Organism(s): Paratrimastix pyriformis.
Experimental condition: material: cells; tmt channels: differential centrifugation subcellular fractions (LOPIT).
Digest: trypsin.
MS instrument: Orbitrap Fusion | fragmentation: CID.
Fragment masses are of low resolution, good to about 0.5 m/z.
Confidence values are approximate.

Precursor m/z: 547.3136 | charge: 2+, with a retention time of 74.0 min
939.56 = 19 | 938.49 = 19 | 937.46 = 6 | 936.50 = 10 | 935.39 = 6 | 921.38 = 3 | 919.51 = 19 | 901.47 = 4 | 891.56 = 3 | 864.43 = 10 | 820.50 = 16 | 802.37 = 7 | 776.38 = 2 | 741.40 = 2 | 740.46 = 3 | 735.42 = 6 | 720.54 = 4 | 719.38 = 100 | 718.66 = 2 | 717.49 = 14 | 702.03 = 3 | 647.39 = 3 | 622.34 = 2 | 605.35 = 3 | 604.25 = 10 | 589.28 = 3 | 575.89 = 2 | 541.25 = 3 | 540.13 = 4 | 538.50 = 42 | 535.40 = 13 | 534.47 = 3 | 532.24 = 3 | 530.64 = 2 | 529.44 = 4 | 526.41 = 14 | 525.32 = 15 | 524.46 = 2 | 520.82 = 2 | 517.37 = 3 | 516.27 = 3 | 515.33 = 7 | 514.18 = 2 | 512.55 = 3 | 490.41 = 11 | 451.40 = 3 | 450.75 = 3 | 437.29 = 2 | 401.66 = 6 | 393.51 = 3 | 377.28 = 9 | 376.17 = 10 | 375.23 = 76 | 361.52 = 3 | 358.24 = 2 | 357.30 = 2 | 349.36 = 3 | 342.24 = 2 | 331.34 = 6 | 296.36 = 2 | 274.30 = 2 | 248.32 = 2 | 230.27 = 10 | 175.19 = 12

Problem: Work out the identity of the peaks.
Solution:
y1	175.19
y2	274.30
y3	375.23
y6	717.49
b1	377.28
b4	719.38
b5	820.50
b6	919.51
y3-H2O	357.30
y3-NH3	358.24
b5-H2O	802.37
b6-H2O	901.47
a1	349.36
a6	891.56
b2 or y4	490.41
y5 or b3	604.25
prec-H2O 2+	538.50
y3 iso1	376.17
y6 iso1	718.66
b4 iso1	720.54

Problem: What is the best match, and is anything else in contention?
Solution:
1) (+229.16)-FINDTVR (almost certain)